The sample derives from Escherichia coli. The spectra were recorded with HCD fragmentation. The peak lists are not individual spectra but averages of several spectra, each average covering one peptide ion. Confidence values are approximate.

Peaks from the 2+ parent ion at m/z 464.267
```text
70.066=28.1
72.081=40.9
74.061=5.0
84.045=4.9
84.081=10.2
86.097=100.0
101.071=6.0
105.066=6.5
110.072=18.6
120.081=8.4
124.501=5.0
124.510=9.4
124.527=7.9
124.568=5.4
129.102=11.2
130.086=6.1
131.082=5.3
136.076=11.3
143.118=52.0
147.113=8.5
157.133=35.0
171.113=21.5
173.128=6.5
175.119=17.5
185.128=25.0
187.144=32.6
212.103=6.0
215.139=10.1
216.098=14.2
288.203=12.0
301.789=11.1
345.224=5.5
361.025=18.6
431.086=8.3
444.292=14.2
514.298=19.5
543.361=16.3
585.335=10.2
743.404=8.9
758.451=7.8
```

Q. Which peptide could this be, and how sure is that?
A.
1. LASAAPEIR | 0.99

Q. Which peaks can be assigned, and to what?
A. {"70.066": "immonium P", "84.045": "immonium E-H2O", "86.097": "immonium L/I", "157.133": "a2", "175.119": "y1", "185.128": "b2", "288.203": "y2", "514.298": "y4", "585.335": "y5", "743.404": "y7"}

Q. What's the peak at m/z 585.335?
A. m/z: 585.335 | Ion: y5 | Description: the last 5 residues (APEIR), charge 1+